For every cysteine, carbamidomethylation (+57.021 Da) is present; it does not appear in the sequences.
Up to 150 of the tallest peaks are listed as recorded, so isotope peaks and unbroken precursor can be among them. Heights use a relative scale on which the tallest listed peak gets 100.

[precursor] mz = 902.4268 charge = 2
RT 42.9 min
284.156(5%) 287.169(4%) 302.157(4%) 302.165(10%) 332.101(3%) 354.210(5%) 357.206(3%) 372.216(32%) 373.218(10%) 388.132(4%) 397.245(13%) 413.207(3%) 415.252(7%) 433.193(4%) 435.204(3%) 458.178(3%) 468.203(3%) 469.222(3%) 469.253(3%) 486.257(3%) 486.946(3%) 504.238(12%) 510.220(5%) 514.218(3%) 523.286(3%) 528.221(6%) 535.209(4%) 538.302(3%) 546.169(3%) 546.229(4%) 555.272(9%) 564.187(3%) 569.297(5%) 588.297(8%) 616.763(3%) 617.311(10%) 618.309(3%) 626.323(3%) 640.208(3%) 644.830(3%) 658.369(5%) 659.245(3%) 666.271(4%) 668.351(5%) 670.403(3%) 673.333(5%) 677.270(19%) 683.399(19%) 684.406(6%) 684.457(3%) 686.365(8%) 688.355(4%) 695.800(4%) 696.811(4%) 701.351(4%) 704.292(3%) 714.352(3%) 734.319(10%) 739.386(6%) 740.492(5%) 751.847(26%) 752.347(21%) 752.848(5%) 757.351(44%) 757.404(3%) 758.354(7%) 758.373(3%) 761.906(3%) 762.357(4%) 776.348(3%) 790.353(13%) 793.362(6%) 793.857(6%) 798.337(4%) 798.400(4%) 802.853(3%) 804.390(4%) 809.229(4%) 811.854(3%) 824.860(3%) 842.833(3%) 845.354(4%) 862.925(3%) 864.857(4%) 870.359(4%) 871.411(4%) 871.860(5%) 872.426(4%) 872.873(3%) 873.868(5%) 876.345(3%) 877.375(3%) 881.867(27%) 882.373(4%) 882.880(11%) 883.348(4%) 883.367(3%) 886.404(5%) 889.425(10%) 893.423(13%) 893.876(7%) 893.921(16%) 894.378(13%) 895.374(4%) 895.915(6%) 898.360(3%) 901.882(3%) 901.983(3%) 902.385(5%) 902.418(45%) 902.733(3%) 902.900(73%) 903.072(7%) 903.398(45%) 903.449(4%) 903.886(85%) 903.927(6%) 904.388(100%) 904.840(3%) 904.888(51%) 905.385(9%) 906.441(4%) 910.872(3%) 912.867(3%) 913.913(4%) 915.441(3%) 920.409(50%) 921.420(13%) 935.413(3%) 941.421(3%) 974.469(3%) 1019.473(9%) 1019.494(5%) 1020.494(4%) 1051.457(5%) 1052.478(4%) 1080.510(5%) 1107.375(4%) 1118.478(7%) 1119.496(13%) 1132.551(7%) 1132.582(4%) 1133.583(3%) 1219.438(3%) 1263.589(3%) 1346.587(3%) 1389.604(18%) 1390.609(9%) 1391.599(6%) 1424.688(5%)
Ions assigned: 433.19 = y3 +EER, 504.24 = y4 +A, 617.31 = y5 +L, 688.36 = y6 +A, 1118.48 = y10, 1389.60 = y13 +N[Deamidated]GV, 751.85 = y14^2+ +I, 302.17 = b3 +SLT, 415.25 = b4 +I, 686.37 = b7 +N[Deamidated]GV, 757.40 = b8 +A, 872.43 = b9 +D, 793.36 = y15-H2O^2+, 284.16 = b3-H2O, 397.25 = b4-H2O, 569.30 = b6-H2O, 668.35 = b7-H2O, 739.39 = b8-H2O, 658.37 = a7, 893.42 = prec-H2O^2+, 893.92 = prec-NH3^2+, 752.35 = y14^2+ iso1, 752.85 = y14^2+ iso2, 1390.61 = y13 iso1
Ranked matches:
#1 SLTIN[Deamidated]GVADEDALAEER (prob. 80%)

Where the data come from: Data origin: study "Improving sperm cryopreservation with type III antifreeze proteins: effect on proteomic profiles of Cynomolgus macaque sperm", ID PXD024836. Experimental condition: organism: Macaca fascicularis; material: sperm. Peptides were produced with trypsin as the protease. Run on timsTOF Pro.